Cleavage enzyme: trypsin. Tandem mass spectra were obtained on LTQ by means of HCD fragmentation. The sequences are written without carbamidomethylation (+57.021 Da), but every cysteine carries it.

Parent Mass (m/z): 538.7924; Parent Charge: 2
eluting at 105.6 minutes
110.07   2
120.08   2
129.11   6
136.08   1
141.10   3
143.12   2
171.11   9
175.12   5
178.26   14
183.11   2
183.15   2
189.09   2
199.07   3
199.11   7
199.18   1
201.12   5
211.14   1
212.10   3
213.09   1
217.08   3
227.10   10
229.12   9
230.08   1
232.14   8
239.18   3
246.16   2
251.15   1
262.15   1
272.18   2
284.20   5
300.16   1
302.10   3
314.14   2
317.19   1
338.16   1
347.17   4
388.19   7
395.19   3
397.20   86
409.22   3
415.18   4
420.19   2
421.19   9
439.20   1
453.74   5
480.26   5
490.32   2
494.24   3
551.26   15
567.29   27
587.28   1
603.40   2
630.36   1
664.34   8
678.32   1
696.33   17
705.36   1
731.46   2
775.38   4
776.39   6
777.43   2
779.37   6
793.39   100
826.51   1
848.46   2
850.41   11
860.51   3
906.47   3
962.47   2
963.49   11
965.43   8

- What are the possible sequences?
  LGLPESAFSR
Est. probability: 99%

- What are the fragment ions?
  120.08 is imm. F; 143.12 is a2; 171.11 is b2; 175.12 is y1; 183.15 is internal-LP-CO; 189.09 is internal-ES-CO; 199.07 is internal-ES-H2O; 199.11 is internal-PE-CO; 211.14 is internal-LP; 217.08 is internal-ES; 227.10 is internal-PE; 262.15 is y2; 284.20 is b3; 314.14 is internal-PES; 388.19 is y7-H2O++; 397.20 is y7++; 409.22 is y3; 453.74 is y8++; 480.26 is y4; 567.29 is y5; 678.32 is y6-H2O; 696.33 is y6; 775.38 is y7-H2O; 793.39 is y7; 906.47 is y8; 963.49 is y9